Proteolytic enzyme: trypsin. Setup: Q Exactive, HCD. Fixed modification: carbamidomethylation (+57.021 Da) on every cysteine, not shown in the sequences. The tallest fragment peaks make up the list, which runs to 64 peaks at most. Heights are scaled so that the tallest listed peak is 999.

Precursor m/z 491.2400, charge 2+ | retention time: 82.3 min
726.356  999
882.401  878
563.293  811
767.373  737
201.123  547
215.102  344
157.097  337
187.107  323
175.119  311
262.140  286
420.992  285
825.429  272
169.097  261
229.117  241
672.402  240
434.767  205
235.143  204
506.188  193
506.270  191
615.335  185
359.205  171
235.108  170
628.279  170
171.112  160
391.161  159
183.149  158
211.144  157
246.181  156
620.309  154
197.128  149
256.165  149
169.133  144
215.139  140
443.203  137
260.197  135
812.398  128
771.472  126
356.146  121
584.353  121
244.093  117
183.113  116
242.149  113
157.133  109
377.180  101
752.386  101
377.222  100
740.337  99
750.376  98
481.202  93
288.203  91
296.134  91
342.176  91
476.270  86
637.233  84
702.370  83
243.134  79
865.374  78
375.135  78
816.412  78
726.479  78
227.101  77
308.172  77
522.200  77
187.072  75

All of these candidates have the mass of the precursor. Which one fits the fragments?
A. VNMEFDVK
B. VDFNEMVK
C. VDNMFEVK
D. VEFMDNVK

Which one? B, VDFNEMVK.

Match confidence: almost certain
Annotated peaks:
246.181	y2
377.222	y3
506.270	y4
620.309	y5
767.373	y6
882.401	y7
215.102	b2
865.374	y7-NH3
187.107	a2
375.135	internal-NEM
391.161	internal-FNE
506.188	internal-DFNE
522.200	internal-FNEM